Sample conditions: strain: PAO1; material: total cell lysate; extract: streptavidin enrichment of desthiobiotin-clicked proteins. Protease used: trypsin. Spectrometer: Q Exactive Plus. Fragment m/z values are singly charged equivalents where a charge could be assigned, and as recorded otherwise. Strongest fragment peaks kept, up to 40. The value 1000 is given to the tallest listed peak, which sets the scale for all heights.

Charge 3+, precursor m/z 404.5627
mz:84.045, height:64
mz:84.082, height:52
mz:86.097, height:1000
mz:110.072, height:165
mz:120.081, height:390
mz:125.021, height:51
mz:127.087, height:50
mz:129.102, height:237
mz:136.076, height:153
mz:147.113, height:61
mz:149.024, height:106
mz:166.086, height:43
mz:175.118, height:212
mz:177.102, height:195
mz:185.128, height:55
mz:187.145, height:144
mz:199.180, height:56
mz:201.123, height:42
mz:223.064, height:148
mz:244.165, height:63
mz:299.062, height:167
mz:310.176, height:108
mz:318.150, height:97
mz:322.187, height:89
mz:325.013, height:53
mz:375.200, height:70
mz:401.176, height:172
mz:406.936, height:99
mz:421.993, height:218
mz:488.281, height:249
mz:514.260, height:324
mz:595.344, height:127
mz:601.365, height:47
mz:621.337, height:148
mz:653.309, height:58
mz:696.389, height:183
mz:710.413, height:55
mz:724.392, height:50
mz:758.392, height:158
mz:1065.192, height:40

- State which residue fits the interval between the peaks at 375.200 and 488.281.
  The spacing of 113.081 matches leucine or isoleucine (L/I), whose residue mass is 113.084.

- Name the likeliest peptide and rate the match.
  REDIPLLAER
Match probability: 99%

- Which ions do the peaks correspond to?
  y1 (175.118), y3 (375.200), y4 (488.281), y5 (601.365), b3 (401.176), b4 (514.260), b6 (724.392), Imm-E-H2O (84.045), Imm-L/I (86.097)

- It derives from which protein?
  Response regulator protein PilR (pilR, Q00934), residues 310 to 319.